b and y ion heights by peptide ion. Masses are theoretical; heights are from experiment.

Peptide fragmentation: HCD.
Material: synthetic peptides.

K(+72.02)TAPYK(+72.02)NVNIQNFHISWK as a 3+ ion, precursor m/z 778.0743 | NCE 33
147.11=39 y1
187.11=3 b3^2
302.17=67 b2
333.19=36 y2
335.69=7 y5^2
373.21=94 b3
409.22=3 y6^2
417.22=21 b6^2
420.22=100 y3
470.26=6 b4
474.25=10 b7^2
523.78=15 b8^2
530.27=3 y8^2
533.31=43 y4
586.81=4 y9^2
633.32=24 b5
637.34=3 b10^2
643.84=4 y10^2
670.37=54 y5
701.37=4 b11^2
750.39=7 y12^2
817.44=37 y6
833.44=23 b6
850.45=16 y13^2
931.48=64 y7
931.98=6 y14^2
947.48=33 b7
980.51=41 y15^2
1016.03=21 y16^2
1046.55=7 b8
1059.54=73 y8
1160.59=12 b9
1172.62=41 y9
1286.66=84 y10
1385.73=21 y11
1499.78=43 y12
1699.89=12 y13

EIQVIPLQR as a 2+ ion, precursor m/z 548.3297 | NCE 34
175.12=24 y1
243.13=5 b2
257.16=9 y4^2
303.18=4 y2
371.19=15 b3
416.26=3 y3
470.26=5 b4
513.31=100 y4
626.40=44 y5
725.47=39 y6
853.53=31 y7

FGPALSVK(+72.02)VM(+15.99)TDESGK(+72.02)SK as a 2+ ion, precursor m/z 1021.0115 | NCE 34
147.11=86 y1
302.15=59 b3
373.19=84 b4
486.27=52 b5
486.28=52 b9^2
578.31=75 y5
707.36=71 y6
1169.54=72 y10
1369.65=100 y11

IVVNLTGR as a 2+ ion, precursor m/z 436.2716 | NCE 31
175.12=87 y1
213.16=30 b2
232.14=7 y2
280.66=1 y5^2
312.23=2 b3
333.19=8 y3
379.73=1 y7^2
446.27=10 y4
539.36=3 b5
560.32=46 y5
659.38=100 y6
758.45=17 y7

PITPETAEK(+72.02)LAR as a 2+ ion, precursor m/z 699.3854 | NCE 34
175.12=8 y1
211.14=38 b2
246.16=3 y2
312.19=27 b3
359.24=2 y3
543.79=14 y9^2
559.36=8 y4
594.32=4 y10^2
688.40=6 y5
759.44=6 y6
860.48=18 y7
989.53=10 y8
1086.58=100 y9
1187.63=38 y10
1300.71=5 y11

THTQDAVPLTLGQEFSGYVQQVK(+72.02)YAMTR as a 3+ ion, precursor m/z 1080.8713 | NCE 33
175.12=40 y1
239.11=17 b2
276.17=14 y2
340.16=8 b3
407.21=10 y3
478.24=29 y4
583.25=13 b5
641.31=31 y5
654.28=26 b6
753.35=100 b7
841.42=49 y6
940.49=13 y7
1068.55=17 y8
1196.61=45 y9
1295.68=36 y10
1458.74=13 y11
1515.76=17 y12
1602.79=16 y13

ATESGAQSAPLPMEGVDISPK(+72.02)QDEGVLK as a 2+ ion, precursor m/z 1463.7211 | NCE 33
147.11=7 y1
260.20=10 y2
416.29=15 y4
517.23=17 b6
545.33=17 y5
645.28=11 b7
660.36=19 y6
788.41=10 y7
803.35=15 b9
957.48=10 y17^2
1085.58=100 y9
1172.62=71 y10
1285.70=28 y11
1400.73=35 y12
1556.82=23 y14
1685.86=10 y15
1913.95=27 y17

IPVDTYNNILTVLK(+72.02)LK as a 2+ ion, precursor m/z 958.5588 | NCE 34
147.11=39 y1
211.14=95 b2
260.20=51 y2
310.21=19 b3
425.24=45 b4
460.31=99 y3
526.29=21 b5
573.40=87 y4
672.47=43 y5
689.35=5 b6
773.51=70 y6
803.39=9 b7
886.60=100 y7
902.02=24 y15^2
917.44=62 b8
999.68=36 y8
1030.52=39 b9
1113.72=36 y9
1143.60=9 b10
1227.77=46 y10
1244.65=5 b11
1343.72=12 b12
1390.83=40 y11
1456.80=5 b13
1491.88=28 y12
1606.91=43 y13
1705.97=17 y14

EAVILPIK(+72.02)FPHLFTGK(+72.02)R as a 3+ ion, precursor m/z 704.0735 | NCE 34
175.12=9 y1
201.09=42 b2
300.16=41 b3
375.24=1 y2
413.24=12 b4
432.26=4 y3
465.76=5 y7^2
514.29=11 y8^2
533.30=6 y4
587.82=2 y9^2
680.37=16 y5
687.88=15 y10^2
744.42=6 y11^2
792.95=42 y12^2
793.46=51 y6
849.49=9 y13^2
906.03=1 y14^2
930.52=9 y7
1027.57=100 y8
1174.64=38 y9
1374.75=17 y10
1487.84=3 y11
1584.89=5 y12

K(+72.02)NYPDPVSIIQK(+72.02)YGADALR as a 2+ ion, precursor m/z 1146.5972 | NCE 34
175.12=37 y1
288.20=6 y2
315.17=100 b2
359.24=49 y3
474.27=7 y4
478.23=55 b3
545.30=2 y5
547.29=2 y9^2
602.33=23 y6
690.31=3 b5
765.39=25 y7
874.45=5 b14^2
965.51=18 y8
1093.56=27 y9
1206.65=31 y10
1319.73=13 y11
1406.76=33 y12
1602.89=37 y14
1717.91=4 y15
1814.96=14 y16

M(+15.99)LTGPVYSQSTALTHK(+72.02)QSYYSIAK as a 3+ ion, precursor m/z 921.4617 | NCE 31
147.11=22 y1
218.15=26 y2
261.13=100 b2
331.23=9 y3
362.17=30 b3
418.27=20 y4
419.20=10 b4
516.25=8 b5
580.30=5 y9^2
581.33=8 y5
648.83=3 y10^2
699.36=4 y11^2
744.39=7 y6
755.90=7 y12^2
778.38=2 b7
831.42=14 y7
841.94=4 y14^2
885.46=11 y15^2
902.45=5 b16^2
959.48=7 y8
966.48=4 b17^2
993.00=35 y17^2
1074.53=44 y18^2
1124.07=8 y19^2
1159.60=12 y9
1172.59=9 y20^2
1181.55=2 b11
1201.11=31 y21^2
1251.63=22 y22^2
1296.66=8 y10
1308.17=2 y23^2
1365.67=1 b13
1397.71=12 y11
1510.79=5 y12
1581.83=4 y13
1682.87=2 y14
1769.91=9 y15
1897.97=1 y16
1985.00=8 y17

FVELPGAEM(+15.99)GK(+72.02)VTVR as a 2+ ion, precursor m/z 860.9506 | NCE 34
175.12=26 y1
247.14=95 b2
274.19=4 y2
375.24=13 y3
376.19=86 b3
474.30=8 y4
489.27=4 b4
616.82=86 y11^2
673.36=7 y12^2
731.44=17 y6
878.48=12 y7
1007.52=9 y8
1078.56=6 y9
1135.58=20 y10
1232.63=100 y11
1345.71=7 y12
1474.76=6 y13

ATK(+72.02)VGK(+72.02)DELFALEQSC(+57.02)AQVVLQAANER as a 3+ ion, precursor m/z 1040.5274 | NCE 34
175.12=37 y1
304.16=12 y2
373.21=26 b3
418.20=26 y3
472.28=15 b4
489.24=31 y4
560.28=46 y5
617.32=4 b10^2
652.84=5 b11^2
688.34=42 y6
729.41=8 b6
801.42=79 y7
844.44=5 b7
900.49=100 y8
973.48=11 b8
999.56=51 y9
1086.57=18 b9
1127.62=34 y10
1198.65=31 y11
1233.64=8 b10
1304.67=12 b11
1417.76=6 b12
1474.25=30 y25^2

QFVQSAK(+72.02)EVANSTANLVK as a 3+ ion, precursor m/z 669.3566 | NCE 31
147.11=40 y1
246.18=25 y2
276.13=29 b2
323.20=1 y6^2
359.27=13 y3
366.72=2 y7^2
375.20=32 b3
423.74=2 y8^2
431.23=20 b7^2
459.26=3 y9^2
473.31=20 y4
495.75=20 b8^2
503.26=21 b4
508.79=1 y10^2
544.35=27 y5
545.28=10 b9^2
580.80=2 b10^2
590.29=9 b5
637.82=1 b11^2
645.39=39 y6
661.33=41 b6
732.43=60 y7
752.40=1 y14^2
816.43=5 y15^2
824.40=1 b15^2
846.47=100 y8
861.45=25 b7
880.94=1 b16^2
917.51=97 y9
939.50=1 y17^2
990.49=47 b8
1016.57=28 y10
1089.56=3 b9
1145.62=15 y11
1160.59=2 b10
1274.64=1 b11
1345.73=2 y12
1361.67=1 b12
1416.77=1 y13
1503.80=1 y14